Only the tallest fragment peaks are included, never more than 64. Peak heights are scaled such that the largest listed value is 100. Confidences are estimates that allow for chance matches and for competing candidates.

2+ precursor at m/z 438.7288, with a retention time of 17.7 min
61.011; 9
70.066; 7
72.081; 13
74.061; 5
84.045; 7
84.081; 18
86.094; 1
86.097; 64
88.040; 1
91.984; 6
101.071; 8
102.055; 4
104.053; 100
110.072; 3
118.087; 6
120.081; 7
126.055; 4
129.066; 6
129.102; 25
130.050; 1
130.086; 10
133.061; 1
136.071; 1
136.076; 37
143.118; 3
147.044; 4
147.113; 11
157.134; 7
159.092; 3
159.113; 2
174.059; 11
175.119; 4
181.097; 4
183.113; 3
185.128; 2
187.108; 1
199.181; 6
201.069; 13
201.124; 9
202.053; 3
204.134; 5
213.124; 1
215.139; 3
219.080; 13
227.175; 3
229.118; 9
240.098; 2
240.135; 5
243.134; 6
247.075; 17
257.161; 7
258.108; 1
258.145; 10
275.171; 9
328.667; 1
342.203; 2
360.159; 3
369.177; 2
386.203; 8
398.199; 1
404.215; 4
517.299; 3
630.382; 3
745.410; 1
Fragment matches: imm(E-18) at 84.045, imm(K-17) at 84.081, imm(L/I) at 86.097, imm(D) at 88.040, imm(Q) at 101.071, imm(E) at 102.055, imm(M) at 104.053, y1-18 at 129.102, y1-17 at 130.086, y1 at 147.113, internal LL-28 at 199.181, internal DL-28 at 201.124, internal LE-28 at 215.139, a2 at 219.080, internal LL at 227.175, internal DL at 229.118, internal EQ-18 at 240.098, internal LE at 243.134, b2 at 247.075, y2-18 at 257.161, internal EQ at 258.108, y2-17 at 258.145, y2 at 275.171, internal DLL at 342.203, b3 at 360.159, y3-18 at 386.203, y3 at 404.215, y4 at 517.299, y5 at 630.382, y6 at 745.410
Proposed sequence: MDLLEQK (confidence 99%)
Theoretical neutral mass: 875.4423 Da; Cleavages seen: 6 of 6; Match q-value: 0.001; Source protein: Heme utilization cystosolic carrier protein HutX (hutX, A0A289GAL6); Location: 1-7; Organism: Vibrio anguillarum; Residues the ladder does not order: none

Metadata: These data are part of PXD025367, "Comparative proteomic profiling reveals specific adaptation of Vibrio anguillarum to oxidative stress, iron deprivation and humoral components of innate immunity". The sample originates from Vibrio anguillarum. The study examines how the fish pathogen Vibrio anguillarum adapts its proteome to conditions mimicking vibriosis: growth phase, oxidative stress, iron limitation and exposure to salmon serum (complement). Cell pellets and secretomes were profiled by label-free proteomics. Enzymatic digestion was performed using trypsin. MS instrument: Q Exactive | fragmentation: HCD.